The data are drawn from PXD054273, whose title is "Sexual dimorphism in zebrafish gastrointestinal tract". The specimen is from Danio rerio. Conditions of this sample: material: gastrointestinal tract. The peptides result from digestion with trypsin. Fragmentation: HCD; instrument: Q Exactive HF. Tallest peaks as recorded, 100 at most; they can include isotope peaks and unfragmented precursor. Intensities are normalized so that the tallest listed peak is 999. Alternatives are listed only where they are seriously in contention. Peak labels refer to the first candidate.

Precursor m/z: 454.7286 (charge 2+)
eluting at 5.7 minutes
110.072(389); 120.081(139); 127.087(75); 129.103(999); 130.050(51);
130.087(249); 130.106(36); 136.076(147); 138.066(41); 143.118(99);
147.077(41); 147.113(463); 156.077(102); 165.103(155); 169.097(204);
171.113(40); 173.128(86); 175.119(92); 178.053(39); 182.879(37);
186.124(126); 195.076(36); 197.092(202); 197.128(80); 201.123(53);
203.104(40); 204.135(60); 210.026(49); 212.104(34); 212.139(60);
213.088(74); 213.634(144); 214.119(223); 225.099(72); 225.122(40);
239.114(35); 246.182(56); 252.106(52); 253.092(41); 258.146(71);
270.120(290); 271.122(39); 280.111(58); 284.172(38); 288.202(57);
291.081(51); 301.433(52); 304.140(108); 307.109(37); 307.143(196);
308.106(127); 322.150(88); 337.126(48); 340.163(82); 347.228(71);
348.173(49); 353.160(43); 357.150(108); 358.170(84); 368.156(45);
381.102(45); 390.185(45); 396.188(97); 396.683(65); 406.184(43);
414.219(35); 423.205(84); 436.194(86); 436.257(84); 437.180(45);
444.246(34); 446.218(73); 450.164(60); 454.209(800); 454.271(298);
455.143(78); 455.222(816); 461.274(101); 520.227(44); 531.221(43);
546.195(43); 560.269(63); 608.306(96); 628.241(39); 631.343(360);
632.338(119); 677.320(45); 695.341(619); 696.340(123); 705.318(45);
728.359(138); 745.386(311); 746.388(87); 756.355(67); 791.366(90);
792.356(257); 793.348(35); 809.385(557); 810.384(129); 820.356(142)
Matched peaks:
147.113: y1 +K
246.182: y2 +V
347.228: y3 +T
461.274: y4 +N
608.306: y5 +M(+15.99)
695.341: y6 +S
348.173: y6^2+
809.385: y7 +N
214.119: b2 +VN
129.103: y1-H2O
130.087: y1-NH3
444.246: y4-NH3
631.343: y6-CH4SO
677.320: y6-H2O
745.386: y7-CH4SO
791.366: y7-H2O
792.356: y7-NH3
396.188: y7-H2O^2+
396.683: y7-NH3^2+
197.092: b2-NH3
186.124: a2
446.218: precursor-NH3^2+
450.164: int. SM(+15.99)NT
130.106: y1-H2O isotope
696.340: y6 isotope
746.388: y7-CH4SO isotope
810.384: y7 isotope
Best hit: VNSM(+15.99)NTVK
P(correct): 0.99
Lower-ranked matches: none
Modified residues: oxidation on M4
Chemical formula: C36H65N11O14S
Calculated monoisotopic mass: 907.4433 Da
Precursor mass error: -0.7 ppm
Share of listed intensity explained: 43%
Bonds covered: 7 of 7
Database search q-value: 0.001
From protein: Vinculin (vclb, A0A0S2I7K2)
Neutral mass: 907.443 Da
Cleavage: one end was not made by the enzyme
Order not fixed by the main ion series: none